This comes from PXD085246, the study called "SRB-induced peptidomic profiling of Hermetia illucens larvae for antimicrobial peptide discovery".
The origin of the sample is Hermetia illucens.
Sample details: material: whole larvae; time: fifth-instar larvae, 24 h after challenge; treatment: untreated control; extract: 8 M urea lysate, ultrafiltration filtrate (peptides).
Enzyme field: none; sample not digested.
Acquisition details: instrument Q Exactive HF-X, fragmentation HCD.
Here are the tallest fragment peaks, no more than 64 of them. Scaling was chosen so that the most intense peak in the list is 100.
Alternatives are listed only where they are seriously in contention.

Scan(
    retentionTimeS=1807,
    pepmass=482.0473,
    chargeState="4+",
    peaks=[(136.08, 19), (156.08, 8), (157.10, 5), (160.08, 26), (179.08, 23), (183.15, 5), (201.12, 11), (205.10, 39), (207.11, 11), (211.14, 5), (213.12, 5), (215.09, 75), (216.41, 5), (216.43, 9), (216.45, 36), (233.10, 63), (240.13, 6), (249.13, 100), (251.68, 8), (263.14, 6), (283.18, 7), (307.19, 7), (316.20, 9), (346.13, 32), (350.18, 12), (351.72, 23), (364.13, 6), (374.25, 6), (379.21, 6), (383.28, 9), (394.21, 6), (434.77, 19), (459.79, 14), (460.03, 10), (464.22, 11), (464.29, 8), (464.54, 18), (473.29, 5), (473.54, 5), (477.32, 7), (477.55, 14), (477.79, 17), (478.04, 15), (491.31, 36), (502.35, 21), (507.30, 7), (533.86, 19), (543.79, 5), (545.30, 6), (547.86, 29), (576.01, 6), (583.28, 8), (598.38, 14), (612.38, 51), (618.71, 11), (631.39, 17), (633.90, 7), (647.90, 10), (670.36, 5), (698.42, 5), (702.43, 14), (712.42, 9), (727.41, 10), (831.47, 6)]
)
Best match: RLIISRELIEAEKRKA [99%]
Elemental formula: C84H153N27O24
Intensity explained: 32%
Backbone bonds with an ion: 8 of 15
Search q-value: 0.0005
Source protein: Medium-chain specific acyl-CoA dehydrogenase, mitochondrial (HERILL_LOCUS11049, A0A7R8UWJ1)
Organism: Hermetia illucens
What each peak is: 201.12: y(2)-NH3, 251.68: y(4)++, 307.19: y(5)-H2O++, 316.20: y(5)++, 351.72: y(6)++, 374.25: y(3), 383.28: b(3), 434.77: b(7)++, 477.55: p-H2O++++, 477.79: p-NH3++++, 478.04: p-NH3++++ 13C, 491.31: b(8)++, 502.35: y(4), 547.86: b(9)++, 612.38: b(10)++, 631.39: y(5), 647.90: b(11)++, 702.43: y(6), 712.42: b(12)++, 831.47: y(7)